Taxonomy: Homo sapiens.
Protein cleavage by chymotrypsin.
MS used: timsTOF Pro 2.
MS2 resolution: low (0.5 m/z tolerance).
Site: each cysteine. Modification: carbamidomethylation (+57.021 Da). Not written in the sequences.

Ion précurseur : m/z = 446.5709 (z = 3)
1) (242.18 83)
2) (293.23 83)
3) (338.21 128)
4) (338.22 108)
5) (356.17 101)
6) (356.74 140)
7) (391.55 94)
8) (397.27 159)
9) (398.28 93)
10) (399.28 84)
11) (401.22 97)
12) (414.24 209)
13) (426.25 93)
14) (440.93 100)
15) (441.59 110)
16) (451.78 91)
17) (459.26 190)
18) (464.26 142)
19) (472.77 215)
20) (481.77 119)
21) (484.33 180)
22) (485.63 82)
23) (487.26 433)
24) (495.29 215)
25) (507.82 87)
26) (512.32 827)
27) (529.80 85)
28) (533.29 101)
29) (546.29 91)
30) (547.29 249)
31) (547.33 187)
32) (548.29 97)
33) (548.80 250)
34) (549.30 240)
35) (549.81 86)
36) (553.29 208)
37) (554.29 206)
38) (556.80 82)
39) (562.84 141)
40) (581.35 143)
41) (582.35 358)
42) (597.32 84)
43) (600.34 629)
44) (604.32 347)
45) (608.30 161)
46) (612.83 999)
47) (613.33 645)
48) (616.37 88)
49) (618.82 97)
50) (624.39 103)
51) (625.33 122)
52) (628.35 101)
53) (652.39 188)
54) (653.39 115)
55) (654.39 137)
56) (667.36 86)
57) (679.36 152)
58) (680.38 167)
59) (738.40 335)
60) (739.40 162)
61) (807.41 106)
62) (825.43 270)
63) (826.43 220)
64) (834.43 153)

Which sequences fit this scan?
IQRNPEISHML
Certainty: very high

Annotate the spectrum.
mz,ion
487.26,y4
600.34,y5
548.80,y9 2+
612.83,y10 2+
242.18,b2
512.32,b4
738.40,b6
426.25,b7 2+
495.29,b4-NH3
739.40,b6 isotope

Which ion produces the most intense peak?
Peak m/z 612.83 -> y10 2+: the last 10 residues (QRNPEISHML), charge 2+.

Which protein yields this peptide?
Ubiquilin-1 (UBQLN1, Q9UMX0), residues 219 to 229.

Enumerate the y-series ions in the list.
y4, y5, y9 and y10.

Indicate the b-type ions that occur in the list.
b2, b4, b6 and b7.